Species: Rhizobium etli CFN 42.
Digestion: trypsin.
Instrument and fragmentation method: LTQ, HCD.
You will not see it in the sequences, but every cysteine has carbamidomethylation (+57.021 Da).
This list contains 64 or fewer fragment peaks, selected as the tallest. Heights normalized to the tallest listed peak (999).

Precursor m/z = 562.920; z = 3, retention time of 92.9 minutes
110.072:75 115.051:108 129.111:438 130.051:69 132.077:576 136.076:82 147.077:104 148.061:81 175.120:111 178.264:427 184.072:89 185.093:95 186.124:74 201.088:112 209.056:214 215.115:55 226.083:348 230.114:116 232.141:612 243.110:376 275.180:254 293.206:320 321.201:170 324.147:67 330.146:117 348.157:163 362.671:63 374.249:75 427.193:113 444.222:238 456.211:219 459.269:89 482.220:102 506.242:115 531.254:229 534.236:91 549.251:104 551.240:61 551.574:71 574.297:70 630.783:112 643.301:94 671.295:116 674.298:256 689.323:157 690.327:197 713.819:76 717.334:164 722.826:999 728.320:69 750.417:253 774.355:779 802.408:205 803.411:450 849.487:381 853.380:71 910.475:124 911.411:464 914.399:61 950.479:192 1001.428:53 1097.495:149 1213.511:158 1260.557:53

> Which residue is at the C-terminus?
It is arginine (R).

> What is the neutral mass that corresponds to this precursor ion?
Result 1685.738 Da; calc: (m/z − 1.00728) × 3.

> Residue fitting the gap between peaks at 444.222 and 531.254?
The distance between the peaks is 87.032, which fits the residue mass of serine (S), 87.032.

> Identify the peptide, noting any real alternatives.
NQPSYWHGWSPDGR, probability 0.99

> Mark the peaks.
110.072	immonium H
136.076	immonium Y
175.120	y1
185.093	internal PS
215.115	a2
226.083	b2-NH3
232.141	y2
243.110	b2
324.147	internal WH
330.146	y3-NH3
348.157	internal PSY
427.193	b4
444.222	y4
456.211	y8(2+)
482.220	y12(3+)
531.254	y5
534.236	internal PSYW
549.251	y9(2+)
630.783	y10(2+)
671.295	internal PSYWH
674.298	y11(2+)
713.819	y12-H2O(2+)
717.334	y6
722.826	y12(2+)
728.320	internal PSYWHG
774.355	y7
911.411	y8
1097.495	y9
1260.557	y10